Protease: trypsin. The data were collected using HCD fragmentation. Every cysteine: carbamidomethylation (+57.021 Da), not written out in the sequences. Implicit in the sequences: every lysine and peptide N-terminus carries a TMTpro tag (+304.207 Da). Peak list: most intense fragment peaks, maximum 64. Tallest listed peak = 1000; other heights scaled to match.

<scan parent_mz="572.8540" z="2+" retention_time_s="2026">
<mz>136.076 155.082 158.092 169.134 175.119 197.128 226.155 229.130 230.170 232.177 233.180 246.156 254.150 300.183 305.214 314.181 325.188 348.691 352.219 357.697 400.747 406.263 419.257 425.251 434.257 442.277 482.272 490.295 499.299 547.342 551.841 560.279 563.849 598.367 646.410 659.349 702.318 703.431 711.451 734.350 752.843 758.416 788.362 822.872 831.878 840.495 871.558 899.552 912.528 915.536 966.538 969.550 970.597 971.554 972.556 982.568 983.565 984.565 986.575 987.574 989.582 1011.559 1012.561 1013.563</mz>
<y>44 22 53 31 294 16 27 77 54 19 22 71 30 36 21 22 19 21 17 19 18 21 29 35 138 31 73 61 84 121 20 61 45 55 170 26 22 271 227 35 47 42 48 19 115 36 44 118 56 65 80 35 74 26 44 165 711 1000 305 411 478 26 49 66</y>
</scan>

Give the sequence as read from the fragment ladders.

Precursor neutral mass is 1143.693 Da (m/z 572.8540, charge state 2+).

Series: y; read from: C-terminus; start: water plus a proton (19.018):
y1 175.119: +156.101 = R
y2 246.156: +71.037 = A
y4 442.277: +196.121 = tentatively P + V, order unknown
y5 499.299: +57.022 = G
y6 598.367: +99.068 = V
y7 711.451: +113.084 = L/I
Difference between MH+ and the last y ion: 433.25 = E with the terminal +304.21

From the N-terminus, the b series, with one proton (1.007) as its origin:
b1 434.257: +433.250 = E with the terminal +304.21
b2 547.342: +113.085 = L/I
b3 646.410: +99.068 = V
b4 703.431: +57.021 = G
b6 899.552: +196.121 = tentatively P + V, order unknown
b7 970.597: +71.045 = A
Gap between the last b ion and the whole peptide (MH+, less water): 156.09 = R

So far the sequence reads ELVG[196.121 Da]AR, with masses in place of the unread parts. Any L could be I.

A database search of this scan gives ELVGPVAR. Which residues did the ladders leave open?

196.121 Da is PV, whose residues add up to 196.121.
The whole peptide comes to 1143.694 Da, against 1143.693 measured.

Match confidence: 99%
Peak labels: y1-NH3 at 158.092, y1 at 175.119, y2-NH3 at 229.130, y2 at 246.156, internal VGP at 254.150, tag ion at 305.214, internal GPVA at 325.188, a1 at 406.263, y4-NH3 at 425.251, b1 at 434.257, y4 at 442.277, y5-NH3 at 482.272, y5 at 499.299, b2 at 547.342, precursor-H2O++ at 563.849, y6 at 598.367, b3 at 646.410, b4 at 703.431, y7 at 711.451, a6 at 871.558, b6 at 899.552, b7 at 970.597